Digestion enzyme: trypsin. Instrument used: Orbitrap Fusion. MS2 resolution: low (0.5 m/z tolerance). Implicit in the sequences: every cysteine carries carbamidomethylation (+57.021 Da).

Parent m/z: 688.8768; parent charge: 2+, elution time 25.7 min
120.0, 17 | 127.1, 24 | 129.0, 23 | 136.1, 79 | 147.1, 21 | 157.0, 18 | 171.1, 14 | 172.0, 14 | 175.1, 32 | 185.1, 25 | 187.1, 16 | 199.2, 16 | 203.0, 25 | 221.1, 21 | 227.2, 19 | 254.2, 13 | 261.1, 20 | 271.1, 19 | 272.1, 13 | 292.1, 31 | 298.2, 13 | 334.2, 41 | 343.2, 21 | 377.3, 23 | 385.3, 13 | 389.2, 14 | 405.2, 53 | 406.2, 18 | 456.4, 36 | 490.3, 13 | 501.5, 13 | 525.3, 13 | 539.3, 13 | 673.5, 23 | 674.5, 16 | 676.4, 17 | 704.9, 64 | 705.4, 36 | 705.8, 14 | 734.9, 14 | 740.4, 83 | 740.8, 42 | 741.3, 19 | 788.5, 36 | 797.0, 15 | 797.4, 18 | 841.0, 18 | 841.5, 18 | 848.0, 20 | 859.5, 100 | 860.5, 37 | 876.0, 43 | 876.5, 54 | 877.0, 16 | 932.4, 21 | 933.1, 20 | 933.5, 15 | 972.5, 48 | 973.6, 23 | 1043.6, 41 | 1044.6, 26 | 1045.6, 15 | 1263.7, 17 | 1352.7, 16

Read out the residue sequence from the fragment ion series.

Precursor m/z 688.8768, charge 2+, neutral mass 1375.739 Da.

y ladder, read from the C-terminal end, beginning with water plus a proton (19.018):
y1 147.1: +128.1 = K/Q
y3 389.2: +242.1 = a mass that would fit E + L/I, or K/Q + N
y ion 673.5: +284.3 = a mass that would fit F + H, or H + M(+15.99), or K/Q + R
y ion 788.5: +115.0 = D
y ion 859.5: +71.0 = A
y ion 972.5: +113.0 = L/I
y ion 1043.6: +71.1 = A
y ion 1263.7: +220.1 = a mass that would fit G + Y
Delta (MH+ - last y): 113.0 = L/I

From the N-terminus, the b series, with one proton (1.007) as its origin:
b2 171.1: +170.1 = a mass that would fit A + V, or G + L/I
b3 334.2: +163.1 = Y
b4 405.2: +71.0 = A

Between the cleavages of b 171.1 and y 1263.7, by the precursor mass: 57.0 = G

These singly charged ions give only part of the sequence: LGYALAD[gap 284.3][gap 242.1](K/Q). Read L as L or I.

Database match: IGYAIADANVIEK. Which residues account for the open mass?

284.3: ANV, 284.148 by calculation
242.1: IE, 242.127 by calculation
The peptide's calculated mass is 1375.735 Da.

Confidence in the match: high, 99%
Identified fragments:
* 136.1 = Imm-Y
* 147.1 = y1
* 171.1 = b2
* 334.2 = b3
* 377.3 = a4
* 389.2 = y3
* 405.2 = b4
* 406.2 = b4 iso1
* 490.3 = a5
* 673.5 = y6
* 676.4 = a7
* 788.5 = y7
* 841.5 = y8-H2O
* 859.5 = y8
* 860.5 = y8 iso1
* 972.5 = y9
* 973.6 = y9 iso1
* 1043.6 = y10
* 1044.6 = y10 iso1
* 1263.7 = y12